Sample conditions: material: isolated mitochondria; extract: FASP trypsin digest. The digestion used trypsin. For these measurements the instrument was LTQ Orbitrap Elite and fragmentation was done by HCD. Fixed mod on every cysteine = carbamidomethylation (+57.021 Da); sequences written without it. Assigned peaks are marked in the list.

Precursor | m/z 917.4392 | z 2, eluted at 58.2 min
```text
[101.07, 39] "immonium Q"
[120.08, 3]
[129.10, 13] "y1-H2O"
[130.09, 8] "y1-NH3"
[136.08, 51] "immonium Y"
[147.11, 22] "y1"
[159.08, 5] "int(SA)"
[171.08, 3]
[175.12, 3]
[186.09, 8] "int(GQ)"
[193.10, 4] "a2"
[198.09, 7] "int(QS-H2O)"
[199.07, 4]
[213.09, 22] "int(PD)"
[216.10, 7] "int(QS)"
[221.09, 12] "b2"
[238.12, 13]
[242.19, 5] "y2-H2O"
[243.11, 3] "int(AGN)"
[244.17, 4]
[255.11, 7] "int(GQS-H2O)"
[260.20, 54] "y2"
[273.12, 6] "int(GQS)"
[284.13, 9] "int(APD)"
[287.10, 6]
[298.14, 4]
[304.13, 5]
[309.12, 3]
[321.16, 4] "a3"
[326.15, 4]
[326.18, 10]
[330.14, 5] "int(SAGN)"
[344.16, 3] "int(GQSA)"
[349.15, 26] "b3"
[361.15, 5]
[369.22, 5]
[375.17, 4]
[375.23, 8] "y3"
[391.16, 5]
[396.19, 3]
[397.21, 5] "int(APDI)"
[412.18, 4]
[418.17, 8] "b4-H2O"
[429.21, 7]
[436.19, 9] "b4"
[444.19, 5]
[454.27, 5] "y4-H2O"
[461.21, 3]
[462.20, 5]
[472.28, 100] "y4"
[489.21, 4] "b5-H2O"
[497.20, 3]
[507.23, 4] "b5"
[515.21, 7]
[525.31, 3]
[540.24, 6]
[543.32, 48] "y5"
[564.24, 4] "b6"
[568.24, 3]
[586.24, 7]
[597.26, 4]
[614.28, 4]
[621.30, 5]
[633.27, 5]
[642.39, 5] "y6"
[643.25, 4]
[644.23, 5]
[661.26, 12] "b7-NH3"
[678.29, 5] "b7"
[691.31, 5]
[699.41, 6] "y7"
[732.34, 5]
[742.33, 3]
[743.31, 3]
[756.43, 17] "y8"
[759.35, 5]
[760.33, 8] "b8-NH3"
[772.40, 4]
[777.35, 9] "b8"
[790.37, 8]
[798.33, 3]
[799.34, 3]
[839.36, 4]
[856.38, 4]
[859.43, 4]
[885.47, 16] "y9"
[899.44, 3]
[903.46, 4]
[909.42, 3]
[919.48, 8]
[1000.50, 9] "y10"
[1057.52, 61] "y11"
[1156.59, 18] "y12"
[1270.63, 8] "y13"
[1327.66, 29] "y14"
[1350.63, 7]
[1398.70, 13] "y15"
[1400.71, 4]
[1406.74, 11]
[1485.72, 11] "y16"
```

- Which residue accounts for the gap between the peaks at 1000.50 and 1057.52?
  The gap is 57.02, which matches glycine (G), residue mass 57.02.

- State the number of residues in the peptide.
  Length: 19 residues.

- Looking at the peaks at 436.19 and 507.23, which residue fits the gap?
  The interval measures 71.04 and matches alanine (A), residue mass 71.04.

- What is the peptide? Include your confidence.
  * YGQSAGNVGDEGGVAPDIK - 0.99

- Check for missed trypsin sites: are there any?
  The peptide contains none.

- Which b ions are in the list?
  b2, b3, b4, b5, b6, b7 and b8.

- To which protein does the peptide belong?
  Enolase 1 (ENO1, P30575), residues 203 to 221.